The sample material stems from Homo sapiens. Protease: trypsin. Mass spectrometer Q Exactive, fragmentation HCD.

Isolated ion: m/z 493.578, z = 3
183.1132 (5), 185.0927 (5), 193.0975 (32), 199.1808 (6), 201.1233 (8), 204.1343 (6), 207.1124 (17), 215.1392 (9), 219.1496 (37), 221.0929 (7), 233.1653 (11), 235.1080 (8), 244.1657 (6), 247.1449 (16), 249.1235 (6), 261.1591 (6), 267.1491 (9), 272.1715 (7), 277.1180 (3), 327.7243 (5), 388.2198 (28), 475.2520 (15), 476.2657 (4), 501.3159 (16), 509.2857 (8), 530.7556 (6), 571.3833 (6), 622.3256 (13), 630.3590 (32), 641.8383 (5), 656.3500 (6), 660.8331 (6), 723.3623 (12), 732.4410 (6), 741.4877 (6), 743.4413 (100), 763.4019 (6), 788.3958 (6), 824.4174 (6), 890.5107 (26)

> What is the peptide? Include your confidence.
GYSFSLTTFSPSGK
Probability correct: 0.99

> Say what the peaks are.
{"193.0975": "a2", "204.1343": "y2", "221.0929": "b2", "388.2198": "y4", "475.2520": "y5", "622.3256": "y6", "723.3623": "y7", "824.4174": "y8"}